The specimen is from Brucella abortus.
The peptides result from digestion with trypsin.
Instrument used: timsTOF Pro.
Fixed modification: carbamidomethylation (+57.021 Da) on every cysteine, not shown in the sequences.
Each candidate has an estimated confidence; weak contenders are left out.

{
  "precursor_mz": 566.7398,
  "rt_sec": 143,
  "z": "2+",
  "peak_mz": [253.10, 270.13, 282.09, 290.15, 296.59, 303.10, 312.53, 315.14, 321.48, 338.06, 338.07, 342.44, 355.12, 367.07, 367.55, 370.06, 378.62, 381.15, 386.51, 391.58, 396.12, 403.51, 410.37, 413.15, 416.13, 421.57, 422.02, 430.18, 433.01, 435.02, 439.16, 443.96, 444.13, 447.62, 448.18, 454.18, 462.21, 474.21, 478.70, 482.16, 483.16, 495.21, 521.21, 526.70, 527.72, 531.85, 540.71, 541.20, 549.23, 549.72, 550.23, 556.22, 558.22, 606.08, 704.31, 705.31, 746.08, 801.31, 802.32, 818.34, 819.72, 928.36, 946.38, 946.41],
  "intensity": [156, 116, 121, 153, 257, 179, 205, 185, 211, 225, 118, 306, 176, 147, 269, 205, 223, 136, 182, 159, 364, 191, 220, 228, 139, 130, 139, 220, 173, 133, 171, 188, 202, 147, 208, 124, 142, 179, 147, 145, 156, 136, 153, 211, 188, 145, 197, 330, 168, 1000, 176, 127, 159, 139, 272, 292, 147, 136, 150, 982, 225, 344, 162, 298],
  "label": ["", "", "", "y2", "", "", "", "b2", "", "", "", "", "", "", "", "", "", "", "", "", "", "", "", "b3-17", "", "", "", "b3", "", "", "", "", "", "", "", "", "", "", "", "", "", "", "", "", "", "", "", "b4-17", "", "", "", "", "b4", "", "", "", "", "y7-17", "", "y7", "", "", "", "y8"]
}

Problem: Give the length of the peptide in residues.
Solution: 9 amino acid residues.

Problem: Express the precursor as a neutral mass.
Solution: 1131.465 Da, obtained as 2 × (m/z − 1.00728).

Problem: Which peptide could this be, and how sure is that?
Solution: WQDQNGNDR
Estimated probability: 0.98

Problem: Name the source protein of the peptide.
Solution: Single-stranded DNA-binding protein (ssb, P0C118), residues 89 to 97.

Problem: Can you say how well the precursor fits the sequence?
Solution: Compared with the calculated m/z (566.7420), the error amounts to -3.8 ppm.